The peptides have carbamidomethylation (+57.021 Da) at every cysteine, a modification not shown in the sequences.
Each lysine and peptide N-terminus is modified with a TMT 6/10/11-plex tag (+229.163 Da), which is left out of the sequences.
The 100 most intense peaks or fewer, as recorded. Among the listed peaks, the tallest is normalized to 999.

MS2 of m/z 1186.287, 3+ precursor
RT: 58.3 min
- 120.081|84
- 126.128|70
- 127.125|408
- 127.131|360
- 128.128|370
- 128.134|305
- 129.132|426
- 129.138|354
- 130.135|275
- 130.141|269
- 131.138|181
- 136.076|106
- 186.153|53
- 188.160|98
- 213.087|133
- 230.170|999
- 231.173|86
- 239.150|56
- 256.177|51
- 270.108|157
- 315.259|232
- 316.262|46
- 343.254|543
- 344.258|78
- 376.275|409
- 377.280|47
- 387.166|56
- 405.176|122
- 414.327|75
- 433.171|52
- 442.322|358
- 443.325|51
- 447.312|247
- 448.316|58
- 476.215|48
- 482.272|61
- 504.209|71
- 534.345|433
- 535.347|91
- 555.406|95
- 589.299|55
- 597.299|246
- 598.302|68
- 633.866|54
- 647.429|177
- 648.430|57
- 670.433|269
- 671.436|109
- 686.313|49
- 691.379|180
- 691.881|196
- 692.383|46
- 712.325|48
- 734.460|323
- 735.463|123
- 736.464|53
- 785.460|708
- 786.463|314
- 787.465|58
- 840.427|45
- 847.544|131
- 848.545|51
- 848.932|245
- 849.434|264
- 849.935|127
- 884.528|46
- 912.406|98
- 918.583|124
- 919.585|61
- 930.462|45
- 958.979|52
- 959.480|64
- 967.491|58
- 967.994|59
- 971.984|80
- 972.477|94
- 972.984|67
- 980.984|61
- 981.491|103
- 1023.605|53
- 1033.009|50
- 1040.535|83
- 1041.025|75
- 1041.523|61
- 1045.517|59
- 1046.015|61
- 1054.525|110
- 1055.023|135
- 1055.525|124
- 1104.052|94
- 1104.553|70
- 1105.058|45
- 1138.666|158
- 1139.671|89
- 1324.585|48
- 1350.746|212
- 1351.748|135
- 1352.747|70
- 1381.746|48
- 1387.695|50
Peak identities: [(376.275, "y1"), (447.312, "y2"), (534.345, "y3"), (647.429, "y4"), (734.460, "y5"), (847.544, "y6"), (918.583, "y7"), (1138.666, "y9"), (1350.746, "y11"), (343.254, "b1"), (442.322, "b2"), (555.406, "b3"), (670.433, "b4"), (785.460, "b5"), (884.528, "b6"), (633.866, "b9++"), (1381.746, "b10"), (691.379, "b10++"), (848.932, "b13++"), (930.462, "b14++"), (980.984, "b15++"), (1054.525, "b16++"), (1104.052, "b17++"), (1023.605, "b7-NH3"), (971.984, "b15-H2O++"), (1045.517, "b16-H2O++"), (315.259, "a1"), (414.327, "a2"), (213.087, "internal PD"), (256.177, "internal VR"), (270.108, "internal PDG"), (433.171, "internal PDGY"), (482.272, "internal VRPE"), (504.209, "internal PDGYA"), (120.081, "imm(F)"), (136.076, "imm(Y)"), (230.170, "whole tag"), (126.128, "reporter"), (127.125, "reporter"), (127.131, "reporter"), (128.128, "reporter"), (128.134, "reporter"), (129.132, "reporter"), (129.138, "reporter"), (130.135, "reporter"), (130.141, "reporter"), (131.138, "reporter"), (231.173, "whole tag iso1"), (316.262, "a1 iso1"), (344.258, "b1 iso1"), (377.280, "y1 iso1"), (443.325, "b2 iso1"), (448.316, "y2 iso1"), (535.347, "y3 iso1"), (648.430, "y4 iso1"), (671.436, "b4 iso1"), (691.881, "b10++ iso1"), (692.383, "b10++ iso2"), (735.463, "y5 iso1"), (736.464, "y5 iso2"), (786.463, "b5 iso1"), (787.465, "b5 iso2"), (848.545, "y6 iso1"), (849.434, "b13++ iso1"), (849.935, "b13++ iso2"), (919.585, "y7 iso1"), (972.477, "b15-H2O++ iso1"), (972.984, "b15-H2O++ iso2"), (981.491, "b15++ iso1"), (1046.015, "b16-H2O++ iso1"), (1055.023, "b16++ iso1"), (1055.525, "b16++ iso2"), (1104.553, "b17++ iso1"), (1105.058, "b17++ iso2"), (1139.671, "y9 iso1"), (1351.748, "y11 iso1"), (1352.747, "y11 iso2")]
Candidate: LVIDDVRPEDE[Methyl]GDYTFVPDGYALSLSAK - 85%
Molecular formula: C155[13C]8H252N34[15N]2O52
Calculated mass: 3555.8390 Da
Explained intensity: 89%
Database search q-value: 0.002
Protein match: Myosin-binding protein C, fast-type (Mybpc2, Q5XKE0)
Position in protein: 490-517
Measured neutral mass: 3555.839 Da

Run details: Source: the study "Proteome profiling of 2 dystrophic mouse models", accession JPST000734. Species of origin: Mus musculus. Sample details: strain: C57BL/6 background; material: tibialis anterior muscle; health: mixed: healthy and Duchenne muscular dystrophy models; time: 16 weeks of age; multiplexed genotypes: wild type, mdx, mdx52 (3 mice each); fraction: IEF fraction 07. The protein sample was treated with trypsin for digestion. Instrument: Q Exactive, HCD.